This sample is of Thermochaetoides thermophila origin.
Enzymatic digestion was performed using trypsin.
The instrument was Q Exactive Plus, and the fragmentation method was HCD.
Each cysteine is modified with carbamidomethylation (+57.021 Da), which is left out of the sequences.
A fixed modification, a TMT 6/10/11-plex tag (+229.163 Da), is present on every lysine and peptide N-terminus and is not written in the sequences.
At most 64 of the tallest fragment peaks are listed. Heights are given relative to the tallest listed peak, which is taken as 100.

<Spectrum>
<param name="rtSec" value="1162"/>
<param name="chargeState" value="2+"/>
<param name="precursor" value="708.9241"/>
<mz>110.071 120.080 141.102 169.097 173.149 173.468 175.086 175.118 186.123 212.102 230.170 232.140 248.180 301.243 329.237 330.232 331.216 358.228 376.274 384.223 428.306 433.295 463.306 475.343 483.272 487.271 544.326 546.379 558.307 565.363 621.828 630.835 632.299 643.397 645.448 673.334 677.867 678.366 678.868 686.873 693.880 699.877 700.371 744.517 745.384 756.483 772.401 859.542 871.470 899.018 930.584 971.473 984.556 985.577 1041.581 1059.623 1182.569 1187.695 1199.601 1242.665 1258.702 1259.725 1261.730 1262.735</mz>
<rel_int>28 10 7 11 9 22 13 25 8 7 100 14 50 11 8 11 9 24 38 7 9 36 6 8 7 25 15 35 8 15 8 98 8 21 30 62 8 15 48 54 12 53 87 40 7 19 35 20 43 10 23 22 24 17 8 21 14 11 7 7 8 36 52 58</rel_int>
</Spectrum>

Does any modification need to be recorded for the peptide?
No, there is none to report.

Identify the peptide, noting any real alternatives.
QEADVVLGK, 99%

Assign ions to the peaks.
230.170,intact tag
330.232,a1
358.228,b1
376.274,y1
433.295,y2
487.271,b2
546.379,y3
558.307,b3
645.448,y4
673.334,b4
744.517,y5
772.401,b5
859.542,y6
871.470,b6
930.584,y7
984.556,b7
1041.581,b8
1059.623,y8

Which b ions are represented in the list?
b1, b2, b3, b4, b5, b6, b7 and b8.